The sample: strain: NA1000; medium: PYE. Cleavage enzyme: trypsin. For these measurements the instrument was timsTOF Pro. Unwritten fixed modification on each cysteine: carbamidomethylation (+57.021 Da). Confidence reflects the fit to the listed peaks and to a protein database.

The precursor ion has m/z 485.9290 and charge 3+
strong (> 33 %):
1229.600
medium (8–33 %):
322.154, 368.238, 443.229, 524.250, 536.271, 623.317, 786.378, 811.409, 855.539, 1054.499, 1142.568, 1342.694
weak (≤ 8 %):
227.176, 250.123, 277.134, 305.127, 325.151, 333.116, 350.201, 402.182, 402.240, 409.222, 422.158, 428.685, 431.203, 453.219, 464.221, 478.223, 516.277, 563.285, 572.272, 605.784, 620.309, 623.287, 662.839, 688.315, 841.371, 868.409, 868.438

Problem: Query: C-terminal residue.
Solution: Arginine [R].

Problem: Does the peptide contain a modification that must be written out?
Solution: No, none.

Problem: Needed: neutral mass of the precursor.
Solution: Multiplying (m/z − 1.00728) by 3 gives a neutral mass of 1454.765 Da.

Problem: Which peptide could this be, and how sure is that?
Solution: LLSAWGEGVDRPR [secure, 99%]

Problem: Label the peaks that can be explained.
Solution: b_2 at 227.176; y_6++ at 350.201; y_8++ at 443.229; y_9++ at 536.271; y_10-NH3++ at 563.285; y_12-H2O++ at 662.839; y_7-NH3 at 811.409; y_8-NH3 at 868.438; y_9-NH3 at 1054.499; y_10 at 1142.568; y_11 at 1229.600; y_12 at 1342.694
Probable second peptide in the scan: WYVDAYR (2+), giving y_3 at 409.222; y_4 at 524.250; y_5 at 623.317; y_6 at 786.378